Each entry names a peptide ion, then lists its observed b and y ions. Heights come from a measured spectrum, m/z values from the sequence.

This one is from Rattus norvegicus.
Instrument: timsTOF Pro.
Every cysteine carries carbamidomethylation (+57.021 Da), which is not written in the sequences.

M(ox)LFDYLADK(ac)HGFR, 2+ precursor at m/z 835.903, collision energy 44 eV
261.127, 54 <b_2> / 379.209, 38 <y_3> / 408.195, 68 <b_3> / 516.268, 67 <y_4> / 523.222, 33 <b_4> / 686.285, 60 <b_5> / 686.373, 59 <y_5> / 799.370, 36 <b_6> /
801.400, 100 <y_6> / 872.437, 72 <y_7> / 985.434, 16 <b_8> / 985.521, 42 <y_8> / 1148.585, 31 <y_9> / 1263.612, 40 <y_10> / 1292.598, 40 <b_10> / 1410.680, 31 <y_11>

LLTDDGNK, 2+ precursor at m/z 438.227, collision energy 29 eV
227.175, 18 <b_2> / 261.156, 12 <y_2> / 318.177, 9 <y_3> / 433.204, 20 <y_4> / 548.231, 30 <y_5> / 558.277, 12 <b_5> / 649.279, 100 <y_6> / 762.363, 40 <y_7>

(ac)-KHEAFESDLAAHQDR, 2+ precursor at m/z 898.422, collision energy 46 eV
290.146, 35 <y_2> / 308.172, 78 <b_2> / 418.204, 43 <y_3> / 437.214, 67 <b_3> / 508.251, 100 <b_4> / 555.263, 88 <y_4> / 626.300, 33 <y_5> / 655.320, 57 <b_5> /
697.338, 20 <y_6> / 784.362, 26 <b_6> / 810.422, 29 <y_7> / 871.394, 28 <b_7> / 925.449, 35 <y_8> / 986.421, 29 <b_8> / 1012.481, 22 <y_9> / 1099.505, 28 <b_9> /
1141.523, 45 <y_10> / 1241.580, 10 <b_11> / 1288.592, 12 <y_11> / 1359.629, 22 <y_12> / 1488.671, 15 <y_13> / 1621.724, 4 <b_14>